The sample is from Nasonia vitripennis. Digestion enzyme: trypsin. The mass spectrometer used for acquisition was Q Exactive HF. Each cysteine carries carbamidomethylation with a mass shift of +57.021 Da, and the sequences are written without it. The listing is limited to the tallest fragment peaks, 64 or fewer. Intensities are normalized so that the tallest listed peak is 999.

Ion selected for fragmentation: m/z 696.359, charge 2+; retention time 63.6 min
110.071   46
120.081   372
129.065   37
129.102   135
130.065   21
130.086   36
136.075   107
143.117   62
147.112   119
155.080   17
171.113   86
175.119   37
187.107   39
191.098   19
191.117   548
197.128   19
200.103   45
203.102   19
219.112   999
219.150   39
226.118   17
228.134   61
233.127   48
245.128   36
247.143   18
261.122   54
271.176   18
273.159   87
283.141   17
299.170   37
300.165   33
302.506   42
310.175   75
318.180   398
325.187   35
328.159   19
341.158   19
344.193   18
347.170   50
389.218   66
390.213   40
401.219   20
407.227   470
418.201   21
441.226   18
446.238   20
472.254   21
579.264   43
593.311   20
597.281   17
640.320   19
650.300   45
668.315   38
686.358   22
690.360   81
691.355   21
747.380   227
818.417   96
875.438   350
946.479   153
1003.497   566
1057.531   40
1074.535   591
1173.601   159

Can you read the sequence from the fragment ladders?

The 2+ precursor ion, m/z 696.359, has neutral mass 1390.703 Da.

Series: y; read from: C-terminus; start: water plus a proton (19.018):
y1 147.112: +128.094 = K
y2 310.175: +163.063 = Y
y3 407.227: +97.052 = P
y4 593.311: +186.084 = W
y5 690.360: +97.049 = P
y6 747.380: +57.020 = G
y7 818.417: +71.037 = A
y8 875.438: +57.021 = G
y9 946.479: +71.041 = A
y10 1003.497: +57.018 = G
y11 1074.535: +71.038 = A
y12 1173.601: +99.066 = V
Last y ion to MH+: 218.11 = maybe A + F; order not shown

b series | from N-terminus | start H+ (1.007):
b2 219.112: +218.105 = maybe A + F; order not shown
b3 318.180: +99.068 = V
b4 389.218: +71.038 = A
b5 446.238: +57.020 = G

Combined: [218.105]VAGAGAGPWPYK. These steps give only the mass of each gap.

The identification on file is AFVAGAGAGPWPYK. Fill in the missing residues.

AF accounts for the 218.105 gap (calc. 218.106).
Calculated mass 1390.703 Da; observed 1390.703 Da.

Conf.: high, 99%
What each peak is: F immonium at 120.081, AG internal at 129.065, y1-H2O at 129.102, y1-NH3 at 130.086, Y immonium at 136.075, VA-CO internal at 143.117, y1 at 147.112, GP internal at 155.080, VA internal at 171.113, a2 at 191.117, AGA internal at 200.103, b2 at 219.112, FV-CO internal at 219.150, AGP internal at 226.118, VAG internal at 228.134, PY-CO internal at 233.127, FV internal at 247.143, PY internal at 261.122, GAGP internal at 283.141, VAGA internal at 299.170, y2 at 310.175, b3 at 318.180, GPW internal at 341.158, b4 at 389.218, y3 at 407.227, b5 at 446.238, y4 at 593.311, y5 at 690.360, y6 at 747.380, y7 at 818.417, y8 at 875.438, y9 at 946.479, y10 at 1003.497, y11 at 1074.535, y12 at 1173.601